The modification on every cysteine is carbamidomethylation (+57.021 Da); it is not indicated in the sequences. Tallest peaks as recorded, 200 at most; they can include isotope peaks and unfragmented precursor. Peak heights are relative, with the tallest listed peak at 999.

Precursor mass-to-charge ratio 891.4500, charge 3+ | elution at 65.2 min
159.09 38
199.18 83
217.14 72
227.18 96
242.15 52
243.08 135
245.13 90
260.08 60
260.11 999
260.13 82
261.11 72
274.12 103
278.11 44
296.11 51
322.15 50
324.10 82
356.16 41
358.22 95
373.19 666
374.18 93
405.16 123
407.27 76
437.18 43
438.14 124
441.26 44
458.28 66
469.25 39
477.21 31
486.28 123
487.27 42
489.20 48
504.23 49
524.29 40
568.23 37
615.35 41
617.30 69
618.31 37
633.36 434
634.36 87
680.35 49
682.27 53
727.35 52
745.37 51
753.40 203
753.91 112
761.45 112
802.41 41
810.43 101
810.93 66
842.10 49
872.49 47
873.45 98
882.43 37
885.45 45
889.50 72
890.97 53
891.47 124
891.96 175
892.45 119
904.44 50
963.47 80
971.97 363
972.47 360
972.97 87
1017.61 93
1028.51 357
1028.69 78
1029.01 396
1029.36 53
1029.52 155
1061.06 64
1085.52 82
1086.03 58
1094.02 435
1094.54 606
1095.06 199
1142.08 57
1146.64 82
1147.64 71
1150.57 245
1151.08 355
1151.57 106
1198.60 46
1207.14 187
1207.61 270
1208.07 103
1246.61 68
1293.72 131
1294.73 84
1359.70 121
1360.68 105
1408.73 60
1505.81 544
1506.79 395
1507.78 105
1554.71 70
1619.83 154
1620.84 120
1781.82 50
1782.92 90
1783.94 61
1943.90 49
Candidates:
1. MQLIMLCYNPDFEKQKPEFLK	confident, 99%
Modified residues: only the fixed ones
Formula: C122H190N28O33S3
Calculated monoisotopic mass: 2671.3212 Da
Precursor mass error: +2.6 ppm
Matched intensity: 72%
Cleavages seen: 16 of 20
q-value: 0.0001
Observed mass: 2671.328 Da
Stretches of unproven order: M1-Q2, P17-E18, F19-K21
Ion assignments:
ion	m/z
int(LI-CO)	199.18
int(IM-CO)	217.14
int(LI)	227.18
int(QL)	242.15
b2-NH3	243.08
int(IM)	245.13
b2	260.11
b2 13C	261.11
int(LC)	274.12
int(YN)	278.11
int(CY-CO)	296.11
int(CY)	324.10
b3-NH3	356.16
int(LIM)	358.22
b3	373.19
int(MLC)	405.16
y3	407.27
int(LCY)	437.18
int(CYN)	438.14
a4	458.28
b4-NH3	469.25
b4	486.28
int(PDFE)	489.20
int(MLCY)	568.23
y5-H2O	615.35
b5	617.30
b5 13C	618.31
y5	633.36
y5 13C	634.36
y12(2+)	753.40
y12(2+) 13C	753.91
y6	761.45
y13(2+)	810.43
y13(2+) 13C	810.93
y7-NH3	872.49
parent-H2O(3+)	885.45
y7	889.50
y15-NH3(2+)	963.47
y15(2+)	971.97
y15(2+) 13C	972.47
y15(2+) 13C2	972.97
y8	1017.61
y16(2+)	1028.51
y16(2+) 13C	1029.01
y16(2+) 13C2	1029.52
y17-NH3(2+)	1085.52
y17-NH3(2+) 13C	1086.03
y17(2+)	1094.02
y18-NH3(2+)	1142.08
y9	1146.64
y9 13C	1147.64
y18(2+)	1150.57
y18(2+) 13C	1151.08
y18(2+) 13C2	1151.57
y19-NH3(2+)	1198.60
y19(2+)	1207.14
y10	1293.72
y10 13C	1294.73
y11	1408.73
y12	1505.81
y13	1619.83
y13 13C	1620.84
y14	1782.92
y14 13C	1783.94

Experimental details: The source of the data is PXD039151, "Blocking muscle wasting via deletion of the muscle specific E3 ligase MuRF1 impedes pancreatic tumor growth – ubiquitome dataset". Taxonomy: Mus musculus. Tibialis anterior muscles pooled per group (3-6 mice), proteins extracted and trypsin digested, diGly (K-ε-GG) peptides enriched with the PTMScan Ubiquitin Remnant Motif kit, LC-MS/MS on Orbitrap Fusion Lumos. Recorded for this sample: material: tibialis anterior muscle (pooled); extract: diGly (K-ε-GG) ubiquitin remnant peptide enrichment. Protease used: trypsin. MS/MS on Orbitrap Fusion Lumos, fragmentation by HCD.